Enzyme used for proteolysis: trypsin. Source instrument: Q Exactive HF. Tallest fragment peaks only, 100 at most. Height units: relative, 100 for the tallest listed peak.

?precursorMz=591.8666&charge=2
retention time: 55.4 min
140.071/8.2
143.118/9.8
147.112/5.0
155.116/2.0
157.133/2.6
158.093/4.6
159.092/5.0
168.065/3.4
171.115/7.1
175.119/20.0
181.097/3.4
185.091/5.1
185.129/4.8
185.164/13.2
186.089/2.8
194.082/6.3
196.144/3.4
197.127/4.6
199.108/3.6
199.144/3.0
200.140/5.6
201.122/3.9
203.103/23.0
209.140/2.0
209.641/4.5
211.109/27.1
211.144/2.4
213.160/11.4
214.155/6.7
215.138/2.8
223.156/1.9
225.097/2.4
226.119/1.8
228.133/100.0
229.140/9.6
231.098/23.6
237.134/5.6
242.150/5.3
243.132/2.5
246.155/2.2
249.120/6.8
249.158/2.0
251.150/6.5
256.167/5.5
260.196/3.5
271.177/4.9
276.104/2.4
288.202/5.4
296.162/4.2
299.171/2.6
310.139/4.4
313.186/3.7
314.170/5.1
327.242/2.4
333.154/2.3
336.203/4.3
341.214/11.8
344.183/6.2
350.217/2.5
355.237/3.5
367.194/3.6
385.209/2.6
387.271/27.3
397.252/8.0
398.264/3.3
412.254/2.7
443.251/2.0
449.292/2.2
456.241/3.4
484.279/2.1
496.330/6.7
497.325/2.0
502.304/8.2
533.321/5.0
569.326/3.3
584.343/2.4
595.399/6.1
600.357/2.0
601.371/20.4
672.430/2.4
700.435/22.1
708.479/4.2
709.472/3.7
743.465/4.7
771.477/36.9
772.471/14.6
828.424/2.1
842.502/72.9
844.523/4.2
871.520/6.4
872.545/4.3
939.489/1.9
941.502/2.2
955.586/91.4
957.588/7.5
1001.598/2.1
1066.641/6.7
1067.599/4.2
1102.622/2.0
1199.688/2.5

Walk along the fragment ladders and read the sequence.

The neutral mass is 1181.719 Da for the 2+ precursor at m/z 591.8666.

y series, reading in from the C-terminus, initial value water plus a proton (19.018):
y1 175.119: +156.101 = R
y2 288.202: +113.083 = L/I
y3 387.271: +99.069 = V
y4 502.304: +115.033 = D
y5 601.371: +99.067 = V
y6 700.435: +99.064 = V
y7 771.477: +71.042 = A
y8 842.502: +71.025 = A
y9 955.586: +113.084 = L/I
Going from the last y ion to the whole peptide (MH+): 227.14 = perhaps A + R, or L/I + N, or Q + V (order unknown)

b ladder from the N-terminus, baseline proton = 1.007:
b2 228.133: +227.126 = perhaps A + R, or L/I + N, or Q + V (order unknown)
b3 341.214: +113.081 = L/I
b4 412.254: +71.040 = A

What the steps support is [227.126]LAAVVDVLR; they leave the rest open. L stands for leucine or isoleucine, which have the same mass.

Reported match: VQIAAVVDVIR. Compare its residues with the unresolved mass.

VQ accounts for the 227.126 gap (calc. 227.127).
Peptide mass: 1181.713 Da (calculated).

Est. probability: 0.99
Assigned peaks: 175.119 -> y1+; 288.202 -> y2+; 387.271 -> y3+; 502.304 -> y4+; 601.371 -> y5+; 700.435 -> y6+; 771.477 -> y7+; 842.502 -> y8+; 955.586 -> y9+; 228.133 -> b2+; 341.214 -> b3+; 412.254 -> b4+; 158.093 -> y1-NH3+; 271.177 -> y2-NH3+; 484.279 -> y4-H2O+; 584.343 -> y5-NH3+; 1066.641 -> y10-NH3+; 533.321 -> y10-H2O++; 211.109 -> b2-NH3+; 200.140 -> a2+; 157.133 -> int. IA-CO; 185.129 -> int. IA; 185.164 -> int. VI-CO; 199.144 -> int. VV; 213.160 -> int. VI; 214.155 -> int. QI-CO; 242.150 -> int. QI; 256.167 -> int. IAA; 313.186 -> int. QIA; 314.170 -> int. VVD; 385.209 -> int. AVVD